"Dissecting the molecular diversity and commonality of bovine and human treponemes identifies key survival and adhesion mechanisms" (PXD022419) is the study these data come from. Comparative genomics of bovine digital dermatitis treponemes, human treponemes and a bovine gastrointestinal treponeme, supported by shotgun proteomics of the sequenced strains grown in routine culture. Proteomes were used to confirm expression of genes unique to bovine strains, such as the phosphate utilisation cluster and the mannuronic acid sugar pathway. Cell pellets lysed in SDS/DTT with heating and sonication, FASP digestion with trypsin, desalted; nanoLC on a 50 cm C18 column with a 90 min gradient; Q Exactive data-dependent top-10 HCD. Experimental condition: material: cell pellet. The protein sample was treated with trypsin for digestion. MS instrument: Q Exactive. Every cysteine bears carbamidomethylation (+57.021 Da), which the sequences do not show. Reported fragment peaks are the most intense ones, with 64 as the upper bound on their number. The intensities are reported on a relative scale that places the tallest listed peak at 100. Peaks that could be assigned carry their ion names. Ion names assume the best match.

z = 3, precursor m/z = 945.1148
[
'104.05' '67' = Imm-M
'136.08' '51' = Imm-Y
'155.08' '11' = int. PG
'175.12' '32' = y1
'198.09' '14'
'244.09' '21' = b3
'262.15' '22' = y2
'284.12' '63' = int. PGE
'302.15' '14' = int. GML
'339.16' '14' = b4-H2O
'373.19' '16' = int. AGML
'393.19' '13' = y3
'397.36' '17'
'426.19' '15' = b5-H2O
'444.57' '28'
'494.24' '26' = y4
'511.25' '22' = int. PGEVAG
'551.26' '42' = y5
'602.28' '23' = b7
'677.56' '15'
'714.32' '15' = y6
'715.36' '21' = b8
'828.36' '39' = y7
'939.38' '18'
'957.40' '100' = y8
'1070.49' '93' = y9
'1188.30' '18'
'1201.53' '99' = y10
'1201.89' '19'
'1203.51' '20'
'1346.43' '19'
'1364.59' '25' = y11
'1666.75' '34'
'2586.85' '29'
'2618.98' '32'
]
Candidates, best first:
#1 EGGLSSAIPGEVAGMLYMLENYGTMSR 0.99
Molecular formula: C121H193N31O41S3
Precursor error: +3.3 ppm
Matched intensity: 76%
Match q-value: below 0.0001
Source protein: Glutathione hydrolase proenzyme (ggt, A0A0B7GPJ9)
Position in protein: 158-184
Measured neutral mass: 2832.323 Da
Stretches of unproven order: E1-G3, L4-A7, P9-L16